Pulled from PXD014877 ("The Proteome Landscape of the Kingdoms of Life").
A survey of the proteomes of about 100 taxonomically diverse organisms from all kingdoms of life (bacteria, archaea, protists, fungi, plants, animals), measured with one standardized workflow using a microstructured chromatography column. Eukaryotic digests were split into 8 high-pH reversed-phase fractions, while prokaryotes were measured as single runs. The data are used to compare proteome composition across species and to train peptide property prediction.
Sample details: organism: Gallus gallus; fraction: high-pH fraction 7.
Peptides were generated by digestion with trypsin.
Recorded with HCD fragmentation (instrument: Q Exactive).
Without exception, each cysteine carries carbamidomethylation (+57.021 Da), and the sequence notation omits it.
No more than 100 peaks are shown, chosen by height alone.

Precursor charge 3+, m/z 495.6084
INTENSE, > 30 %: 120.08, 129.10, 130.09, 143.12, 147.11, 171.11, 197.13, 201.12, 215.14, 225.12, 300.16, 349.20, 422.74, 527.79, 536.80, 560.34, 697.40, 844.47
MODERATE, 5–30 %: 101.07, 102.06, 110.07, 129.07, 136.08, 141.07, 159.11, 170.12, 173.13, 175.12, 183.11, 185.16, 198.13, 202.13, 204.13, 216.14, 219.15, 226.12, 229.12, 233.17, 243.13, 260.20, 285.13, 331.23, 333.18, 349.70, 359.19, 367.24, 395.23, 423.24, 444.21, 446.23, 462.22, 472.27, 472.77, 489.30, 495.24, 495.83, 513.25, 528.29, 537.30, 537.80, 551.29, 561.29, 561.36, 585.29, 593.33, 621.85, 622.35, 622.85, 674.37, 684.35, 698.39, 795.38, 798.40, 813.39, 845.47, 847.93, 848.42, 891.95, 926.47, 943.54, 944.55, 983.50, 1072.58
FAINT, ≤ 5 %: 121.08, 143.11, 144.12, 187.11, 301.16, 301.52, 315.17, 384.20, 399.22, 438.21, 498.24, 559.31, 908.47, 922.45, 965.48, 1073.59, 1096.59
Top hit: ELGLEVFHAGTALK
Reliability: high, 99%
Other candidates: n/a
Modified residues: none | Chemical formula: C68H109N17O20 | Monoisotopic mass: 1483.8035 Da | Matched intensity: 75% | Backbone bonds with an ion: 11 of 13 | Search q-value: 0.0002 | Precursor neutral mass: 1483.803 Da | Order not fixed by the main ion series: E1-L2, G10-T11
Ions assigned:
* 143.12 = int LG-CO
* 215.14 = a2
* 147.11 = y1
* 560.34 = y6
* 171.11 = int LG
* 120.08 = immonium F
* 844.47 = y8
* 129.10 = y1-H2O
* 349.20 = y7++
* 697.40 = y7
* 201.12 = int EV-CO
* 225.12 = b2-H2O
* 527.79 = y10-H2O++
* 300.16 = b3
* 130.09 = y1-NH3
* 536.80 = y10++
* 422.74 = y8++
* 472.27 = y9++
* 537.30 = y10++ isotope
* 621.85 = y12++
* 102.06 = a1
* 622.35 = y12++ isotope
* 528.29 = y10-H2O++ isotope
* 110.07 = immonium H
* 845.47 = y8 isotope
* 423.24 = y8++ isotope
* 243.13 = b2
* 489.30 = y5
* 943.54 = y9
* 260.20 = y2
* 229.12 = int EV
* 472.77 = y9++ isotope
* 1072.58 = y10
* 349.70 = y7++ isotope
* 129.07 = int AG
* 285.13 = int FH
* 944.55 = y9 isotope
* 622.85 = y12++ 2nd isotope
* 216.14 = a2 isotope
* 537.80 = y10++ 2nd isotope
* 202.13 = int EV-CO isotope
* 395.23 = b4-H2O
* 101.07 = int AG-CO
* 593.33 = y11++
* 331.23 = y3
* 121.08 = immonium F isotope
* 144.12 = int LG-CO isotope
* 1073.59 = y10 isotope
* 301.16 = b3 isotope
* 384.20 = int VFH
* 399.22 = int GLEV